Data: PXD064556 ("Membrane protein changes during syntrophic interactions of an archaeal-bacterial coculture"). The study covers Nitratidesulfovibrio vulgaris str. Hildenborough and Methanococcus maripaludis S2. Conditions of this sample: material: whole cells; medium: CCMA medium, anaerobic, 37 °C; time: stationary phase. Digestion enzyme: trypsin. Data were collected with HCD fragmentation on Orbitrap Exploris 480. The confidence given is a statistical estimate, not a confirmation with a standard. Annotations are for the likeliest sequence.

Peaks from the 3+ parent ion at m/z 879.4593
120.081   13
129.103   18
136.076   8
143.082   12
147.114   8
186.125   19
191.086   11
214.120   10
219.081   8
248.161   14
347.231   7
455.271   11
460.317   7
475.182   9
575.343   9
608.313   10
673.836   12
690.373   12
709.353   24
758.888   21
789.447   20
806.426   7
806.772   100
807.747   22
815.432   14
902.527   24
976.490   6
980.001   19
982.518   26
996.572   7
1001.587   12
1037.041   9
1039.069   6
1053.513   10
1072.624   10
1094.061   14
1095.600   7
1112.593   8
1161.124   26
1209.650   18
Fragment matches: y1 +K (147.114), y2 +T (248.161), y3 +V (347.231), y4 +L (460.317), y5 +D (575.343), y6 +D (690.373), y7 +V (789.447), y8 +L (902.527), y9 +V (1001.587), y10 +A (1072.624), y18^2 (982.518), y19^2 +L (1039.069), y20^2 +F (1112.593), y21^2 +P (1161.124), y22^2 +P (1209.650), y22^3 (806.772), b2 +SM (219.081), y1-H2O (129.103), a2 (191.086), int(PPFL) (455.271), Imm-F (120.081), Imm-Y (136.076)
Likeliest peptide: SMPPFLPGRDTAYMAVLVDDLVTK (prob. 99%)
Chemical formula: C119H190N28O35S2
Precursor error: +6.5 ppm
Intensity explained: 62%
Cleavages seen: 15 of 23
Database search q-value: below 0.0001
Stretches of unproven order: S1-M2, P7-M14